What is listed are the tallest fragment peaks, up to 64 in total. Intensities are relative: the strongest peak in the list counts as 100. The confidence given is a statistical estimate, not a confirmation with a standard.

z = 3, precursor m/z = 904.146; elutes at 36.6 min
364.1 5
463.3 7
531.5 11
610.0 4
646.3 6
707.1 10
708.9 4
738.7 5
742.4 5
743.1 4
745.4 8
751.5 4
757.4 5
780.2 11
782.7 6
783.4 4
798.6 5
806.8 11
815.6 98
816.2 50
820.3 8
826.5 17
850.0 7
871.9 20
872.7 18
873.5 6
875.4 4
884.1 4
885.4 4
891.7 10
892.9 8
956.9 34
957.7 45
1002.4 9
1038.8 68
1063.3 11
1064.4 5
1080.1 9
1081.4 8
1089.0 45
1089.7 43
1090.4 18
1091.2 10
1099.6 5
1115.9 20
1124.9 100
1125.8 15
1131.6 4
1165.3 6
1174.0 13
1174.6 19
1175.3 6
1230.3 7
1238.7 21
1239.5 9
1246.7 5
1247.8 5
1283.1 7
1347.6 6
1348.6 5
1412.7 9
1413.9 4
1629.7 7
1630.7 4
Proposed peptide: YAEVATYLGLPGKTDEEKVDSLIAK, 99%
Backbone bonds with an ion: 17 of 24
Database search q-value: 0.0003
Organism: Anaerotignum neopropionicum
Observed mass: 2709.416 Da
Explained peaks: 1124.9 is y21++, 815.6 is y15++, 1038.8 is y19++, 1089.0 is y20++, 956.9 is y18++, 871.9 is y16++, 1174.6 is y22++, 1090.4 is b20++, 826.5 is y23+++, 780.2 is b7-H2O, 531.5 is y5, 806.8 is y15-H2O++ or y15-NH3++, 891.7 is y17-H2O++, 1002.4 is y9, 1080.1 is y20-H2O++, 820.3 is y23-H2O+++, 745.4 is y7, 1629.7 is y15, 463.3 is b4, 873.5 is y8, 1347.6 is y12, 646.3 is y6, 1165.3 is y22-H2O++, 1348.6 is y12 13C, 738.7 is y13++, 1246.7 is y11, 364.1 is b3, 1630.7 is y15 13C, 1131.6 is y10

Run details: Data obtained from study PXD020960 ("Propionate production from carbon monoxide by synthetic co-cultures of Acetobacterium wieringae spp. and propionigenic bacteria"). Species in the dataset: Acetobacterium wieringae and Anaerotignum neopropionicum DSM 3847. Cell pellets lysed in SDS buffer with sonication; 60 µg protein run shortly on SDS-PAGE, lane cut into four slices, reduced, alkylated, in-gel trypsin digested, C18 cleanup; nanoLC C18 reversed phase, LTQ-Orbitrap XL positive mode, data-dependent CID MS/MS, label-free quantitation. Sample details: strain: Acetobacterium wieringae strain JM + Anaerotignum neopropionicum DSM 3847; material: cell pellet; treatment: carbon monoxide with 20 mM acetate; medium: basal medium with 1 mM formate, 0.1 g/L yeast extract, 20 mM acetate, CO/N2/CO2 (50:30:20) headspace; time: day 4; extract: SDS lysate, in-gel trypsin digest; fraction: gel slice 1. Enzyme used for proteolysis: trypsin. Fragmentation was done with CID. Fragment masses are of low resolution, good to about 0.5 m/z.